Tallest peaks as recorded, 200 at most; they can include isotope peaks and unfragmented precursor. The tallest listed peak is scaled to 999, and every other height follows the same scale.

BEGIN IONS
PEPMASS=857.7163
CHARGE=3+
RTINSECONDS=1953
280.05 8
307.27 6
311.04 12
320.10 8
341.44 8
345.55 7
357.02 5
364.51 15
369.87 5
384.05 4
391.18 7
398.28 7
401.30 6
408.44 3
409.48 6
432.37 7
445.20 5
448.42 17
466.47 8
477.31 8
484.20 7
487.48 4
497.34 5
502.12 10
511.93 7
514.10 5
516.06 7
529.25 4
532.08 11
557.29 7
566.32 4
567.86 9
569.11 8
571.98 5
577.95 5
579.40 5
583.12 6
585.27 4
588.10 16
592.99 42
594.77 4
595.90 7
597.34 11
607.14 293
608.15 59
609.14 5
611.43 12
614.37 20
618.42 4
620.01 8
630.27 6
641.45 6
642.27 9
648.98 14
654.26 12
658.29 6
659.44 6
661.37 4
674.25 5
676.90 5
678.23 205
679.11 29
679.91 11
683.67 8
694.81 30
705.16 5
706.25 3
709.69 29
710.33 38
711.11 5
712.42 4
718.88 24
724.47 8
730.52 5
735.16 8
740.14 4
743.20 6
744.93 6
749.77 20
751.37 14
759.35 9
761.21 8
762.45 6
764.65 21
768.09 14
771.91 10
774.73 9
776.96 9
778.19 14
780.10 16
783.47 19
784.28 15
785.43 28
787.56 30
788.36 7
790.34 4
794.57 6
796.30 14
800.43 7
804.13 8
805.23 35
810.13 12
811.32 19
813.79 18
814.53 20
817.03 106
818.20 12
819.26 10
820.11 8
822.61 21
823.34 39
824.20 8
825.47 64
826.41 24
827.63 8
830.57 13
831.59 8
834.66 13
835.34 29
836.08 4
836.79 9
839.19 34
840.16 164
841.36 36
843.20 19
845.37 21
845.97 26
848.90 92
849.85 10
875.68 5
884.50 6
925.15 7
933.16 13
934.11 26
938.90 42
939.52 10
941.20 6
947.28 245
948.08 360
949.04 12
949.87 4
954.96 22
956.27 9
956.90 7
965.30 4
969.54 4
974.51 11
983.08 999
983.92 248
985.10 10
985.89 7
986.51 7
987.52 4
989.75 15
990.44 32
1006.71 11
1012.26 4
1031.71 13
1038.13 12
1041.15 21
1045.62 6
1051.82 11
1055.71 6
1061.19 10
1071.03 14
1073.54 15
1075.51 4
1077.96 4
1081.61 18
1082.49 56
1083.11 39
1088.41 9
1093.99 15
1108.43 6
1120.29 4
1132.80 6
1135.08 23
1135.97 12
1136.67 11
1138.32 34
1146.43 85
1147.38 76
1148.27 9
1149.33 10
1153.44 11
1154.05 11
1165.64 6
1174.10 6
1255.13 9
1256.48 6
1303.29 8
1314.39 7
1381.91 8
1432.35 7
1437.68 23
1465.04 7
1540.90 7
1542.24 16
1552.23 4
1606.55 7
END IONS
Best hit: SYSC(cam)QVTHEGSTVEKTVAPTEC(pam)S
Confidence in the match: 0.40
Other possibilities: none found
Measured neutral mass: 2570.127 Da
Matched peaks: 607.14 y5; 678.23 y6; 679.11 y6 13C; 718.88 b13^2; 805.23 y15^2; 817.03 b22-H2O^3 or b22-NH3^3; 947.28 b17^2; 983.08 b18^2; 1146.43 b21^2

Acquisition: The biological material was derived from Homo sapiens. Recorded for this sample: run type: fraction series; strain: OECM-1 and SCC4 cell lysate (mixed); material: antigens immunoprecipitated with salivary IgA; treatment: pull-down with pooled salivary IgA (peptide M beads); extract: SDS-PAGE in-gel tryptic digest; fraction: gel slice 10. Digestion enzyme: trypsin. Instrument and fragmentation method: LTQ Orbitrap XL, CID. Expect fragment mass errors of up to 0.5 m/z.